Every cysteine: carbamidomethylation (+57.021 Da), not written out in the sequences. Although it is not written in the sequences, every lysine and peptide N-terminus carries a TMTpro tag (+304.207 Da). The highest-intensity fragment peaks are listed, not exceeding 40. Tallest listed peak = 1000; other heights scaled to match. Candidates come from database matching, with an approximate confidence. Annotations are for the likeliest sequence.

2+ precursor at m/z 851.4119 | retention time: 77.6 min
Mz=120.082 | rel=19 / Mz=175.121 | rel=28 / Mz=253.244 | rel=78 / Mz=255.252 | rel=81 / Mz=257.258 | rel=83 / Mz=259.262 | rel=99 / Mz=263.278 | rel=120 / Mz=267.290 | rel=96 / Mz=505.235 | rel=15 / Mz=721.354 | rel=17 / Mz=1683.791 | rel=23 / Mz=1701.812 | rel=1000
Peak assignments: 175.121 = y(1); 505.235 = y(4); 721.354 = b(4); 1701.812 = p; 120.082 = F immonium
First choice: NCAAFLSESQDR [90%]
Mods: only the fixed ones; Molecular formula: C64[13C]7H113N19[15N]2O25S; Precursor error: -1.2 ppm; Cleavages seen: 3 of 11; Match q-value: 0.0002; Protein match: ATP synthase peripheral stalk subunit d, mitochondrial (Atp5pd, G3GTF9); Position in protein: 100-111; Protein's organism: Cricetulus griseus; Measured neutral mass: 1700.809 Da; Order not fixed by the main ion series: N1-A4, F5-E8, S9-D11

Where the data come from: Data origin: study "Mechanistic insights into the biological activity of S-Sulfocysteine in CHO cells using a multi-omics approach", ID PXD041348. The biological source of the sample is Cricetulus griseus. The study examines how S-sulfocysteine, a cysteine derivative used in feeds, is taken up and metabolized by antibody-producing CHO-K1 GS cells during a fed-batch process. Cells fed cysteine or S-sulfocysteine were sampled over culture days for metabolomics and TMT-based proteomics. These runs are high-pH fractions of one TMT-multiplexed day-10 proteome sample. Conditions of this sample: run type: fraction series; strain: CHO-K1 GS; material: cells; extract: tryptic peptides, high pH reversed-phase fraction; fraction: fraction 2. The digesting enzyme was trypsin. The instrument in this experiment was timsTOF Pro.